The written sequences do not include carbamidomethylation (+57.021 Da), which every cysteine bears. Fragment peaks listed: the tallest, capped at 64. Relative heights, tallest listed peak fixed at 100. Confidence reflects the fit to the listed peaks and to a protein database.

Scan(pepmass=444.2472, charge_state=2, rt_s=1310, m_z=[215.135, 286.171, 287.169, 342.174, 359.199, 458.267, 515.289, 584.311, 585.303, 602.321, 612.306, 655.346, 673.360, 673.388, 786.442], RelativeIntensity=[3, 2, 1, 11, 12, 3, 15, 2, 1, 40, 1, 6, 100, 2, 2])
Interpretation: TLASGVPSR
Probability: 99%
PTMs: none
Calculated mass: 886.4872 Da
Error: -8.3 ppm
Share of listed intensity explained: 98%
Cleavages seen: 6 of 8
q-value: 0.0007
Peptide ends: one end was not made by the enzyme
Peaks accounted for: [(359.199, "y3"), (458.267, "y4"), (515.289, "y5"), (602.321, "y6"), (673.360, "y7"), (786.442, "y8"), (215.135, "b2"), (286.171, "b3"), (342.174, "y3-NH3"), (584.311, "y6-H2O"), (585.303, "y6-NH3"), (655.346, "y7-H2O")]

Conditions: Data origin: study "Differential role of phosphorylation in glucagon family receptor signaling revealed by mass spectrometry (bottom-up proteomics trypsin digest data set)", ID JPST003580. Source organism: Homo sapiens. Conditions of this sample: strain: FreeStyle 293-F; material: cells; treatment: vehicle (DMSO); time: 10 min. Enzyme used for proteolysis: trypsin.